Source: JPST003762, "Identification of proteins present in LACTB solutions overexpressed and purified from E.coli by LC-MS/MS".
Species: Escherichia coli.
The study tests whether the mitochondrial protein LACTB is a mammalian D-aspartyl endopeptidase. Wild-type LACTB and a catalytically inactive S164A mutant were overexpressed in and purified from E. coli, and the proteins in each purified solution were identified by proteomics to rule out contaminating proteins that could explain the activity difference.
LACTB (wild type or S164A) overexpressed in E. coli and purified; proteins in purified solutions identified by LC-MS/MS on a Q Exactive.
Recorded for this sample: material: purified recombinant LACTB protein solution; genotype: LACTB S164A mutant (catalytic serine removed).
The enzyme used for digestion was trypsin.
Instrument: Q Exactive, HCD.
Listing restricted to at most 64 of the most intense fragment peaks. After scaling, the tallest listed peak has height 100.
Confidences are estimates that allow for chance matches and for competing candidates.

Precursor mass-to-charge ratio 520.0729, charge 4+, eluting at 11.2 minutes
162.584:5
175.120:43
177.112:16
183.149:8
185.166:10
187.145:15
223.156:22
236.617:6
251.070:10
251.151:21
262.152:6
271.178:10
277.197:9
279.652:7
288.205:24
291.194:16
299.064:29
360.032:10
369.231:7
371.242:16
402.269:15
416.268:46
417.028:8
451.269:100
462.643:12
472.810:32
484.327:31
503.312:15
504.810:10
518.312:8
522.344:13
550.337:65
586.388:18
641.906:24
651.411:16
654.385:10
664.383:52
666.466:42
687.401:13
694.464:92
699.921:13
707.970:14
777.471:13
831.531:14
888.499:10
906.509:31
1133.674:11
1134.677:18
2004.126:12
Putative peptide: TIRLPIHIVKELNVYLR, probability 99%
Modified residues: none | Molecular formula: C97H165N27O23 | Monoisotopic mass: 2076.2572 Da | Precursor error: +2.6 ppm | Bonds covered: 14 of 16 | Taxon: Escherichia coli | Stretches of unproven order: T1-R3
Interpreted peaks: y(1)+ = 175.120 | a(2)+ = 187.145 | int(IH-CO) = 223.156 | int(IH) = 251.151 | y(2)-NH3+ = 271.178 | y(2)+ = 288.205 | b(5)++ = 291.194 | b(3)+ = 371.242 | b(7)++ = 416.268 | y(3)+ = 451.269 | b(8)++ = 472.810 | b(4)+ = 484.327 | b(9)++ = 522.344 | y(4)+ = 550.337 | b(10)++ = 586.388 | b(11)-H2O++ = 641.906 | y(5)+ = 664.383 | a(6)+ = 666.466 | b(6)+ = 694.464 | y(6)+ = 777.471 | b(7)+ = 831.531 | y(7)-H2O+ = 888.499 | y(7)+ = 906.509 | y(9)+ = 1133.674